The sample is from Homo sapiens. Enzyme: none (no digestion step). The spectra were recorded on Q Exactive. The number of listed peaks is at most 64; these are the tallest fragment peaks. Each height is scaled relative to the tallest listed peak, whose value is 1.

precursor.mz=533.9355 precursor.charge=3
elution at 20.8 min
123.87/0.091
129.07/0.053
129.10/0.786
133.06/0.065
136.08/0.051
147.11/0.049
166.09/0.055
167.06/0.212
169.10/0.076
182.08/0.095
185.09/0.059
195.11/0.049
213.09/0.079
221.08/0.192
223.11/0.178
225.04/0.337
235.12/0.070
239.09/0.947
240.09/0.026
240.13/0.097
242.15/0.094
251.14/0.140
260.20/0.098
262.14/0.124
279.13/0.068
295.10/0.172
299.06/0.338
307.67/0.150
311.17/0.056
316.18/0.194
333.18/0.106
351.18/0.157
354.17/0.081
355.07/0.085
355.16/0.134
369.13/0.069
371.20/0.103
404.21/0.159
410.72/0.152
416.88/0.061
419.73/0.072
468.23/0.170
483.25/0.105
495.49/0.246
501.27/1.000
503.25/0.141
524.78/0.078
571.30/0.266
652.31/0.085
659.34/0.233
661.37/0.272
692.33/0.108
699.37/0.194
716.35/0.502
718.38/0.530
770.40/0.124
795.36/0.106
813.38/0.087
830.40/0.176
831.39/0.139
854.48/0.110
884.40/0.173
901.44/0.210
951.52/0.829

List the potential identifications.
AKEELQANGSAPAADK
Conf.: 0.90

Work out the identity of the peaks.
y1 147.11, y2 262.14, y3 333.18, y4 404.21, y5 501.27, y5^2+ 251.14, y7 659.34, y8 716.35, y9 830.40, y10 901.44, b5 571.30, b6 699.37, b7 770.40, y1-H2O 129.10, y5-H2O 483.25, y9-NH3 813.38, y10-NH3 884.40, y14-NH3^2+ 692.33, b3-H2O 311.17, internal-APA 240.13, internal-PAAD 355.16

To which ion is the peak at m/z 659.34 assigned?
The signal at m/z 659.34 corresponds to y7, namely the last 7 residues (SAPAADK), charge 1+.

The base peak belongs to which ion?
m/z 501.27 is assigned as y5, that is, the last 5 residues (PAADK), charge 1+.

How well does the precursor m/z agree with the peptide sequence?
With a calculated m/z of 533.9373, the error comes to -3.3 ppm.

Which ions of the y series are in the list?
y1, y2, y3, y4, y5, y7, y8, y9 and y10.